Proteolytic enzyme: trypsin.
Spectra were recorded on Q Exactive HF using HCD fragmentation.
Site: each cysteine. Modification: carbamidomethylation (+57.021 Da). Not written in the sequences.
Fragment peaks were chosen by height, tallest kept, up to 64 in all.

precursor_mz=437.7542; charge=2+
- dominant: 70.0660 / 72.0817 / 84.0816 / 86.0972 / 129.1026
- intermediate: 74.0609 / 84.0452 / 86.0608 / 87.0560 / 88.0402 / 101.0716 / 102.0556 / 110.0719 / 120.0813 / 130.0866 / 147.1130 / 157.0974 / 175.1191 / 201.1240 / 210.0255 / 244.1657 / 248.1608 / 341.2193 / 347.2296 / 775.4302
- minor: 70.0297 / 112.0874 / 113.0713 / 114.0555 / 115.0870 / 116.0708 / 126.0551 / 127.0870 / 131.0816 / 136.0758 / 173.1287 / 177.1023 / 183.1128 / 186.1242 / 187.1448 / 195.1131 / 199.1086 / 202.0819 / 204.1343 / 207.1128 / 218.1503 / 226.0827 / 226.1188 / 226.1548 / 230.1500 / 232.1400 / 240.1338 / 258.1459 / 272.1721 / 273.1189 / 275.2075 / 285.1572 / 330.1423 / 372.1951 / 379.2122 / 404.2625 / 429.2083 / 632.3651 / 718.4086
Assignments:
ion	m/z
y1	147.1130
y2	248.1608
y3	347.2296
y7	718.4086
y8	775.4302
b2	157.0974
b5	429.2083
y1-NH3	130.0866
y2-H2O	230.1500
y8-H2O++	379.2122
b3-H2O	226.1188
a2	129.1026
internal SNA	273.1189
internal NAV	285.1572
internal GSNA	330.1423
V immonium	72.0817
T immonium	74.0609
K-NH3 immonium	84.0816
N immonium	87.0560
Suggested sequence: VGSNAVVTK [0.99]
Molecular formula: C37H67N11O13
Monoisotopic mass: 873.4920 Da
Matched intensity: 46%
Bond coverage: 6 of 8
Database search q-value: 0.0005
Measured neutral mass: 873.494 Da
Residues whose order the peaks leave open: S3-A5